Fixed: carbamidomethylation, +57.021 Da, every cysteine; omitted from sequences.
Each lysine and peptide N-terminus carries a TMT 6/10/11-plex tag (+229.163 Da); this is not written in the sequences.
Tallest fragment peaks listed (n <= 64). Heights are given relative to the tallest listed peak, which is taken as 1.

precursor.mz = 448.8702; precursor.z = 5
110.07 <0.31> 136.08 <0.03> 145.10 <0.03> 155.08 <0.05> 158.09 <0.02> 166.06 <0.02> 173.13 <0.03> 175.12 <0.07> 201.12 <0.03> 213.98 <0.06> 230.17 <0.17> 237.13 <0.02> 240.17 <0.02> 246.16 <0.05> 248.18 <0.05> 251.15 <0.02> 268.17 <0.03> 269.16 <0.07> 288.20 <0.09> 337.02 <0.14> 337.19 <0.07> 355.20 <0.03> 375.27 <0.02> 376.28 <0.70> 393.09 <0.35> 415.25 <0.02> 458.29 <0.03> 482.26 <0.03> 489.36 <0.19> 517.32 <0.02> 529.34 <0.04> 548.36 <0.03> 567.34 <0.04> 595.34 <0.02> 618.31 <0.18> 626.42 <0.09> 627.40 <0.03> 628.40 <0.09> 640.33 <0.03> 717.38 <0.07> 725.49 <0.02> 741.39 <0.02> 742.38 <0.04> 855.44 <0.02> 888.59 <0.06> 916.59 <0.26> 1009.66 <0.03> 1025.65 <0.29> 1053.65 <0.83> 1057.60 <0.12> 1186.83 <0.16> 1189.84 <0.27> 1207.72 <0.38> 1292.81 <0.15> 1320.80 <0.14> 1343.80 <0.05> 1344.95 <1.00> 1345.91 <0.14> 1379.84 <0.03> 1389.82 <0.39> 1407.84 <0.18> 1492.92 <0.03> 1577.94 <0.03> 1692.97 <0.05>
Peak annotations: 376.28 is y1, 548.36 is y3, 916.59 is b4, 1053.65 is b5, 1207.72 is b7, 1320.80 is b8, 1407.84 is b9, 1577.94 is b11, 1692.97 is b12, 567.34 is b6-NH3^2, 1389.82 is b9-H2O, 888.59 is a4, 1025.65 is a5, 1292.81 is a8, 1379.84 is a9, 155.08 is int(PG), 173.13 is int(LS-CO), 201.12 is int(LS), 268.17 is int(PGL), 355.20 is int(PGLS), 110.07 is H immonium, 230.17 is whole tag
Matches:
  IKSEHPGLSIGDTAK | confident
Modifications: only the fixed ones
Theoretical neutral mass: 2239.3145 Da
Mass error: +0.1 ppm
Backbone bonds with an ion: 8 of 14
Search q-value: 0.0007
Species: Homo sapiens

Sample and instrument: Source species: Homo sapiens. The sample: material: esophageal biopsy; multiplexed: Barrett's esophagus, paired adjacent normal and non-Barrett's control biopsies. Protease: trypsin. Instrument for these spectra: Q Exactive HF-X. Fragment peaks have been charge-reduced to 1+ wherever their charge could be determined.